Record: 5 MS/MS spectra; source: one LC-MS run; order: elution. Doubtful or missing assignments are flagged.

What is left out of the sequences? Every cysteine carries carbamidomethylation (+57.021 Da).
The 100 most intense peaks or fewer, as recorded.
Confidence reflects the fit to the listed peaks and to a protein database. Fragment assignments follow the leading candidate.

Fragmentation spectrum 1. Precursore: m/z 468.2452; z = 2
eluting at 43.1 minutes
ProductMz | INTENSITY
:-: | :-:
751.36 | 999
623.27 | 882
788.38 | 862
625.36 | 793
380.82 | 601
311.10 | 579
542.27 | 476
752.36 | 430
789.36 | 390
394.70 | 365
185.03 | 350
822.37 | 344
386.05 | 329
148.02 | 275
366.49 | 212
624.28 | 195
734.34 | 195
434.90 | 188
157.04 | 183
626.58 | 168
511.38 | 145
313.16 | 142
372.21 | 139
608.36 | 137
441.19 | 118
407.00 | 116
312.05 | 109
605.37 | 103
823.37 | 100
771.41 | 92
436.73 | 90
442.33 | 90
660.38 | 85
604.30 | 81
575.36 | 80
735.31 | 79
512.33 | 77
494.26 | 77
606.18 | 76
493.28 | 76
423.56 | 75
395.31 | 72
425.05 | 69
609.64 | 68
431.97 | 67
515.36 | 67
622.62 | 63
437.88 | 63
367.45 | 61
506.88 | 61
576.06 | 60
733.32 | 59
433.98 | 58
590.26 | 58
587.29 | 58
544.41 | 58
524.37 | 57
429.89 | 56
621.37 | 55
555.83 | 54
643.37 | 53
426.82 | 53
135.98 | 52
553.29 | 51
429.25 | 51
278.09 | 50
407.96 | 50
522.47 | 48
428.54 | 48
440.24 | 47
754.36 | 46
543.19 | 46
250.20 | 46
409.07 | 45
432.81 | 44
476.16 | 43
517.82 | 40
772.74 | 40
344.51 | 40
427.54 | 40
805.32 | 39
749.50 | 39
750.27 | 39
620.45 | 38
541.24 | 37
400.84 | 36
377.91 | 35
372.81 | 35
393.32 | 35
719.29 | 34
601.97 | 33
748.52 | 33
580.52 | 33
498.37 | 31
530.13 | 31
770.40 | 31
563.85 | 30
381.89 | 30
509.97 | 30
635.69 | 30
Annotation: y1 148.02, y2 311.10, y3 425.05, y5 623.27, y6 751.36, y7 822.37, b2 185.03, b3 313.16, b5 511.38, b6 625.36, b7 788.38, b7++ 394.70, y6-H2O 733.32, y6-NH3 734.34, y7-NH3 805.32, b4-NH3 393.32, b5-H2O 493.28, b5-NH3 494.26, b6-NH3 608.36, b7-H2O 770.40, b7-NH3 771.41, a2 157.04, imm(Y) 135.98, y5 M+1 624.28, y6-NH3 M+1 735.31, y6 M+1 752.36, b7 M+1 789.36, y7 M+1 823.37
Best match: LAKPTNYE
Confidence: 99%
Calculated mass: 934.4760 Da
Precursor error: -0.2 ppm
Intensity explained: 58%
Bond coverage: 6 of 7
Termini: one end was not made by the enzyme
Residues whose order the peaks leave open: P4-T5

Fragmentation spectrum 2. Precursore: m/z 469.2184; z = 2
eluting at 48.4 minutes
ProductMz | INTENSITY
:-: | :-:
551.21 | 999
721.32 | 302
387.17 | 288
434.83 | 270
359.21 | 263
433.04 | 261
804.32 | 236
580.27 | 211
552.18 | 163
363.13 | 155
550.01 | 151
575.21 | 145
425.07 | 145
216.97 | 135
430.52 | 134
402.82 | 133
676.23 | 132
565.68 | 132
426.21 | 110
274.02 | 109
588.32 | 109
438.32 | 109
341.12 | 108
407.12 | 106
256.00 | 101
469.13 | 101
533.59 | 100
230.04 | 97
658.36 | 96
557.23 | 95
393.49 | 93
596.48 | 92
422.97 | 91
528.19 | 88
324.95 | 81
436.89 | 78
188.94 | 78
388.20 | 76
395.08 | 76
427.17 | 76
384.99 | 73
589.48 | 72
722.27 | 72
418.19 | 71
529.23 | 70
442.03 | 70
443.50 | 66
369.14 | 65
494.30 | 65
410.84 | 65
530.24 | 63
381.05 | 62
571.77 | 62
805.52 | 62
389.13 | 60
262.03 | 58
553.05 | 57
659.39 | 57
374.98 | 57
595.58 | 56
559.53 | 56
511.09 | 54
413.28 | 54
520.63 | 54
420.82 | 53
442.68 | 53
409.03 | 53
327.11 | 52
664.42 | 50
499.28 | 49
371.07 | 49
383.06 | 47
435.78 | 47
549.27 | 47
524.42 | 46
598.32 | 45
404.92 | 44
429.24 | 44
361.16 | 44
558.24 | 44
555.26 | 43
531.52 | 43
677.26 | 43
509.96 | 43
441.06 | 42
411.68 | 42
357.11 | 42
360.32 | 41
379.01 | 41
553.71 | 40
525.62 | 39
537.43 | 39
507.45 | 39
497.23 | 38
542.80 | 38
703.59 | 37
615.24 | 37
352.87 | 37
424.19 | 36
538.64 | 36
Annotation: y2 262.03, y3 363.13, y5 551.21, y7 721.32, b2 216.97, b3 274.02, b4 387.17, b6 575.21, b7 676.23, b8 804.32, b3-H2O 256.00, b4-H2O 369.14, b6-H2O 557.23, b8++ or y8-H2O++ 402.82, b4 M+1 388.20, y5 M+1 552.18, b6-H2O M+1 558.24, b7 M+1 677.26, y7 M+1 722.27, b8 M+1 805.52
Best match: DTGIGMTKN[Deamidated]
Confidence: 99%
Calculated mass: 936.4222 Da
Precursor error: -0.0 ppm
Intensity explained: 36%
Bond coverage: 6 of 8
Taxon: Schizosaccharomyces pombe
Residues whose order the peaks leave open: D1-T2, G5-M6

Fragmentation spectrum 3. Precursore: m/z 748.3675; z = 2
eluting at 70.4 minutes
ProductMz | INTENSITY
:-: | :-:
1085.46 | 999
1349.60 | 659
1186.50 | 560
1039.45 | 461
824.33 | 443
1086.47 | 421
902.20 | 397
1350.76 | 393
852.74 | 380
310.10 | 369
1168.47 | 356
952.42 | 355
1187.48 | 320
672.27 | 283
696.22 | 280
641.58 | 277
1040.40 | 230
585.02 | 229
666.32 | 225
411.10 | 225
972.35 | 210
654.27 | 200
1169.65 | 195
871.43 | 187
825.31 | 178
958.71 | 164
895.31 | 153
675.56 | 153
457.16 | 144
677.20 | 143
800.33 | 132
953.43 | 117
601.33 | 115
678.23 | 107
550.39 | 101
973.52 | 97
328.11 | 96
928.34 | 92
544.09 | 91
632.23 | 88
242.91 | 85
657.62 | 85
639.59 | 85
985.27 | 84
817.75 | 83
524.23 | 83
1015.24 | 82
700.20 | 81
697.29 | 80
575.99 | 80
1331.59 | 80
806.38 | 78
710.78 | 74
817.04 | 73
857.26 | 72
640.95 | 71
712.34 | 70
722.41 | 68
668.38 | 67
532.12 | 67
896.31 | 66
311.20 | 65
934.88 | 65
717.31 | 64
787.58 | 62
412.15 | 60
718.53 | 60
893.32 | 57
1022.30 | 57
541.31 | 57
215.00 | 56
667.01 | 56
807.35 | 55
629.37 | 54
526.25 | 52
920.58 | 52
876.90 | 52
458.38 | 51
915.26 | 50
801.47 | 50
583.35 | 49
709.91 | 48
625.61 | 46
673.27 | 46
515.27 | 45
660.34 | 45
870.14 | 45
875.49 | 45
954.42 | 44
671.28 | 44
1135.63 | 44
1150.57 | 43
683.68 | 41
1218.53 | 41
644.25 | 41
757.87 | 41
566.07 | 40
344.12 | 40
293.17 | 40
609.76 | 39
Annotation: y2 310.10, y3 411.10, y4 524.23, y6 696.22, y7 824.33, y8 895.31, y9 952.42, y10 1039.45, y11 1168.47, b2 215.00, b3 328.11, b4 457.16, b5 544.09, b6 601.33, b7 672.27, b8 800.33, b9 915.26, b10 972.35, b11 1085.46, b12 1186.50, b13 1349.60, y7-H2O 806.38, y12-H2O++ 632.23, b5-H2O 526.25, b6-H2O 583.35, b7-H2O 654.27, b13-H2O 1331.59, a7 644.25, y3 M+1 412.15, b7 M+1 673.27, y6 M+1 697.29, b8 M+1 801.47, y7 M+1 825.31, y8 M+1 896.31, y9 M+1 953.43, b10 M+1 973.52, y10 M+1 1040.40, b11 M+1 1086.47, y11 M+1 1169.65, b12 M+1 1187.48, b13 M+1 1350.76
Best match: DVLESGAKN[Deamidated]GITYQ
Confidence: 98%
Calculated mass: 1494.7202 Da
Precursor error: +0.2 ppm
Intensity explained: 63%
Bond coverage: 12 of 13
Taxon: Schizosaccharomyces pombe
Residues whose order the peaks leave open: D1-V2

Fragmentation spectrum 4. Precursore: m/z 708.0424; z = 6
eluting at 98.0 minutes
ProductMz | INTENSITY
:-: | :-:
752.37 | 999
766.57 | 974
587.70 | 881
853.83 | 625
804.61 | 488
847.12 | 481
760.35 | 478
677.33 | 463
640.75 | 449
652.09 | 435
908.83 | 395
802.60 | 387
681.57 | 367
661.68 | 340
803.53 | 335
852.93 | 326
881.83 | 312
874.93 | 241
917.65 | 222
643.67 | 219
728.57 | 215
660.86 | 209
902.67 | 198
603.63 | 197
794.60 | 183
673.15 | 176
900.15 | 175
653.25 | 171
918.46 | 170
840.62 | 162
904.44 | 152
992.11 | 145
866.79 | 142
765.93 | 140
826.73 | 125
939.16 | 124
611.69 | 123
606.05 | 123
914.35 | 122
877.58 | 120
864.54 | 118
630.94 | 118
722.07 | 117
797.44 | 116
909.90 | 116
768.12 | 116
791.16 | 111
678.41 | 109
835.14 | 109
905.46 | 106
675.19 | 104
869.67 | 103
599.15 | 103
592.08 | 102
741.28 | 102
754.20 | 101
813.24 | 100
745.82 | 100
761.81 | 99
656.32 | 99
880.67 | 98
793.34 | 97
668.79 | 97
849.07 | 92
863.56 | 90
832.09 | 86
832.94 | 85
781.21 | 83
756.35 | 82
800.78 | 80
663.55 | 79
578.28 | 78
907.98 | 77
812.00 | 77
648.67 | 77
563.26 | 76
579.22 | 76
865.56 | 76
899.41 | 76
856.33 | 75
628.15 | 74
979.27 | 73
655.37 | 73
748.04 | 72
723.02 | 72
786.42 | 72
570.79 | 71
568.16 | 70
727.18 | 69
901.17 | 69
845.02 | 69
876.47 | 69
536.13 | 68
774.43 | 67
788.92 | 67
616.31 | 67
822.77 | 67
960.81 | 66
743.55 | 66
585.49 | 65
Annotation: y7 863.56, y11++ 652.09, b12++ 681.57, b22+++ 847.12
Best match: DKDFAKKLEAKSQLESYISNIETTISEPNVMMKLKRG via the M+1 peak
Confidence: 85%
Other contenders: something unlisted (15%)
Calculated mass: 4241.2076 Da
Intensity explained: 8%
Bond coverage: 4 of 36
Taxon: Schizosaccharomyces pombe
Residues whose order the peaks leave open: D1-S12, Q13-E22, T23-S26, E27-V30, M31-G37

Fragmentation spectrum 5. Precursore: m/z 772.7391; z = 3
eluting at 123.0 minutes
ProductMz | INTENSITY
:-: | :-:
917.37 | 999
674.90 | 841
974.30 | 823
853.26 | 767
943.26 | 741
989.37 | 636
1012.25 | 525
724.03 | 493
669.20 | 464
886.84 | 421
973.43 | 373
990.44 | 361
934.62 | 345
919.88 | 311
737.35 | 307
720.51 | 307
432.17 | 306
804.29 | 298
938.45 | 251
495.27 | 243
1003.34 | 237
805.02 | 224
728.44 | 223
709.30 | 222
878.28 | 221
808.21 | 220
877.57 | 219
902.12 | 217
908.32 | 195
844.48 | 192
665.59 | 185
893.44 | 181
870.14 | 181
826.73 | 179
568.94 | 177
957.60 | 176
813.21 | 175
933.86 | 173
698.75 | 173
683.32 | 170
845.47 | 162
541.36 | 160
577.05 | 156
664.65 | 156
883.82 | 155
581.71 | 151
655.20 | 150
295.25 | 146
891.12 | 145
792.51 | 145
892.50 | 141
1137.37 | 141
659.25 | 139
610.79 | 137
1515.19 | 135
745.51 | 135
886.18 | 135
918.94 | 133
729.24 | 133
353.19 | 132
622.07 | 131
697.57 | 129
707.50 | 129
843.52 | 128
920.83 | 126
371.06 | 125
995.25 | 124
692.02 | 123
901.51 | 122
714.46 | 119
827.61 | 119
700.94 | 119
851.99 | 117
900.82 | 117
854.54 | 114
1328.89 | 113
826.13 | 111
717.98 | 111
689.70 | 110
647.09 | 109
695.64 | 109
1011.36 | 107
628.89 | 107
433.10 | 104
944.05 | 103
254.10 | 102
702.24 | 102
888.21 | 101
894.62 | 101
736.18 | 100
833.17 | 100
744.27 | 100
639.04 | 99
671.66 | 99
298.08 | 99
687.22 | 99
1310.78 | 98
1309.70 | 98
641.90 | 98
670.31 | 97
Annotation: y2 295.25, y3 432.17, y7 892.50, y8 989.37, y9++ 568.94, y14++ 853.26, y15++ 917.37, y16++ 973.43, y18+++ 720.51, b3 371.06, b9++ 541.36, b11++ 664.65, b14++ 813.21, b15++ 886.84, b16++ 943.26, b17+++ 674.90, b18+++ 724.03, b2-H2O 254.10, b3-H2O 353.19, b6 or y11++ 683.32, y3 M+1 433.10, y8 M+1 990.44
Best match: [Acetyl]-DNVIKAIREVFPEAFIHFE
Confidence: 75%
Other contenders: something unlisted (25%)

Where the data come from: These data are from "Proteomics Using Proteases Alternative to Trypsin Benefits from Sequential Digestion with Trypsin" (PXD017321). Source organism: Schizosaccharomyces pombe OY26. Cells lysed in RIPA with protease inhibitors, short in-gel run on 4-12% Bis-Tris gel, reduction/alkylation, in-gel digestion (AspN or GluC, 16 h), C18 StageTip desalting; nanoLC C18 110 min gradient, Orbitrap Elite, top-20 CID in ion trap. Sample conditions: strain: oy26; material: whole cell lysate; extract: in-gel digest with AspN. Enzymatic digestion was performed using Asp-N. Acquisition details: instrument LTQ Orbitrap Elite, fragmentation CID. Low-resolution MS/MS; allow 0.5 m/z on fragment masses.